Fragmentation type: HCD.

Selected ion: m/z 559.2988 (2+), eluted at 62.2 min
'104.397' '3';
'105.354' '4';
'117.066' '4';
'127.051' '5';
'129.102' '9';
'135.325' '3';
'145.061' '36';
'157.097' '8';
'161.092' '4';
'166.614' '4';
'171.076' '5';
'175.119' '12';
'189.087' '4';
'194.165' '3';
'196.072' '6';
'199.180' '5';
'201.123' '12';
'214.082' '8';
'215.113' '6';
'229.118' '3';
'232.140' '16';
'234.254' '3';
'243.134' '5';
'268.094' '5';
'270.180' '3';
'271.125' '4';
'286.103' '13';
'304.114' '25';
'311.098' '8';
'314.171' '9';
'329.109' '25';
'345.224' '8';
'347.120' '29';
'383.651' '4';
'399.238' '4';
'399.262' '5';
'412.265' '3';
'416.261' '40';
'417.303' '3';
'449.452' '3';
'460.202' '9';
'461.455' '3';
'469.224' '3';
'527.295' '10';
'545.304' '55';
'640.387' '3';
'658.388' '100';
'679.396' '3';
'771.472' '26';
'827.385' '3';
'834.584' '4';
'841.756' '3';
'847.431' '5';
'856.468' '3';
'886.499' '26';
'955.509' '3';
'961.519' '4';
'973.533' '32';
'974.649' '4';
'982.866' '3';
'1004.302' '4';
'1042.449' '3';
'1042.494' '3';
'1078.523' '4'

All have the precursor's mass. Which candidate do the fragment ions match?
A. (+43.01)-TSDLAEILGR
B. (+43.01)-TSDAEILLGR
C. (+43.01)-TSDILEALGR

C - (+43.01)-TSDILEALGR.

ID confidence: 99%
Fragment assignments:
175.119: y1
232.140: y2
345.224: y3
416.261: y4
545.304: y5
658.388: y6
771.472: y7
886.499: y8
973.533: y9
145.061: b1
347.120: b3
460.202: b4
215.113: y2-NH3
399.238: y4-NH3
527.295: y5-H2O
214.082: b2-H2O
329.109: b3-H2O
117.066: a1
201.123: int(DI-CO)
229.118: int(DI)
243.134: int(LE)
314.171: int(LEA)